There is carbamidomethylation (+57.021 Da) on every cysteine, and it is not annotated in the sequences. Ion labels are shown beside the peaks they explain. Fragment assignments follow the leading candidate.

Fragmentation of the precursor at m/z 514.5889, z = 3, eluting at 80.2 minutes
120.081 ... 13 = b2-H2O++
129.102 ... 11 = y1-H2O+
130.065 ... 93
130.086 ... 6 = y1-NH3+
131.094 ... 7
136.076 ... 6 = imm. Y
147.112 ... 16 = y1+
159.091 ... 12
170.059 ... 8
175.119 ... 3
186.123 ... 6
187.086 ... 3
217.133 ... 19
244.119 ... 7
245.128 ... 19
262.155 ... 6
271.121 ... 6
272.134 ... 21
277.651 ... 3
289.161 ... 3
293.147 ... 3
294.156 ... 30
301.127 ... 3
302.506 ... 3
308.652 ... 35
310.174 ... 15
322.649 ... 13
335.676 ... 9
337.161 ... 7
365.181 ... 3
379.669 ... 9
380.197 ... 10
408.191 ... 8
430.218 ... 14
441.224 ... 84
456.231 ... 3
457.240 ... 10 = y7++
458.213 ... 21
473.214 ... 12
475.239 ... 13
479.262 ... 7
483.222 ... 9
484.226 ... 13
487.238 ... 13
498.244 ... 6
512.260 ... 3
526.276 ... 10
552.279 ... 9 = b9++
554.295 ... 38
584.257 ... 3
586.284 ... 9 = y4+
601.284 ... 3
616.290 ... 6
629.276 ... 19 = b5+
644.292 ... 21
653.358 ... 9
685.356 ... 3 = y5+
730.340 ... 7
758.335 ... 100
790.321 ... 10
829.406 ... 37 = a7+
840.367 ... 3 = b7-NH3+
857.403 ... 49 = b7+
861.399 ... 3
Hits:
1. KQEENLDVFYEK 0.90
Calculated monoisotopic mass: 1540.7409 Da
Cleavages seen: 5 of 11
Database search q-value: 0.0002
Protein: Uncharacterized protein (A0A7M7QRI1)
Species: Nasonia vitripennis
Order not fixed by the main ion series: K1-N5, L6-D7, Y10-E11

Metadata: Derived from Nasonia vitripennis. Proteins were proteolysed with trypsin. The instrument in this experiment was Q Exactive HF.